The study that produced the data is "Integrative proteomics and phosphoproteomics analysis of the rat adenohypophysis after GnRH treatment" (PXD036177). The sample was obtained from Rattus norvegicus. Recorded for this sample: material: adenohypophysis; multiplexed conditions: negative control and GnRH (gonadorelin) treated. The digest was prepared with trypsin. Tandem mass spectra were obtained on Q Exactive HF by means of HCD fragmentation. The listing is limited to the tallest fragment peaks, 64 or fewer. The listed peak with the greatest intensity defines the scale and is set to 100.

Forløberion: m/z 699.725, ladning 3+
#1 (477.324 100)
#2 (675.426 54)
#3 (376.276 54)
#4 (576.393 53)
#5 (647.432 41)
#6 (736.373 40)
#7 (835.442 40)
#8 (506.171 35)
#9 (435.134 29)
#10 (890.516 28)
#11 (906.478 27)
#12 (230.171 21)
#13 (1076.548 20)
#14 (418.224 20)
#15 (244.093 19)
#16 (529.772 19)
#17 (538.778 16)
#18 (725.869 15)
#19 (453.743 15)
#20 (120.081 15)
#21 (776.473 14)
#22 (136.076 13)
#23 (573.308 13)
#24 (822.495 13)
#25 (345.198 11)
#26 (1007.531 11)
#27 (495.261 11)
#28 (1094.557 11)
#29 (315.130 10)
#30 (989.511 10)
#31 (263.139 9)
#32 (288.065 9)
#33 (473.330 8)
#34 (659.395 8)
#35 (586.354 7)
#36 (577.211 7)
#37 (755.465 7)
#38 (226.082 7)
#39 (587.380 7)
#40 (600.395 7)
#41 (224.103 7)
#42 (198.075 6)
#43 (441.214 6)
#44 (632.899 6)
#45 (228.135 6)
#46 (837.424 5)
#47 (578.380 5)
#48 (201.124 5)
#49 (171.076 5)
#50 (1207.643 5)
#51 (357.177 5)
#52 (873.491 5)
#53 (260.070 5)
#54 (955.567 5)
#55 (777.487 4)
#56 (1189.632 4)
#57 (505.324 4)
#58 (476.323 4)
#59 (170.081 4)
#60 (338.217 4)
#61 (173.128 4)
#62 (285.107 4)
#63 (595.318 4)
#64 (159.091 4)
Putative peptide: (+229.16)-N(+0.98)LDYVATSINEAVTK(+229.16)
ID confidence: 99%
PTMs: a TMT 6/10/11-plex tag on the N-terminus, deamidation on N1 and a TMT 6/10/11-plex tag on K15 | Formula: C87[13C]8H155N19[15N]2O31 | Calculated monoisotopic mass: 2096.1407 Da | Explained intensity: 60% | Backbone bonds with an ion: 13 of 14 | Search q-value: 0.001 | Source protein: Aspartate aminotransferase, cytoplasmic (Got1, P13221) | Protein's organism: Rattus norvegicus | Measured neutral mass: 2096.153 Da | Stretches of unproven order: L2-D3
Peak annotations: imm Y (136.076); int SI-CO (173.128); int SI (201.124); int NE-H2O (226.082); int IN (228.135); intact tag (230.171); int NE (244.093); int YV (263.139); int NEA (315.130); b1 (345.198); int INE (357.177); y1 (376.276); y2 (477.324); b3 (573.308); y3 (576.393); y4 (647.432); b4 (736.373); y5 (776.473); b5 (835.442); y6-NH3 (873.491); y6 (890.516); b6 (906.478); b7-H2O (989.511); b7 (1007.531); b8-H2O (1076.548); b8 (1094.557); b9-H2O (1189.632); b9 (1207.643)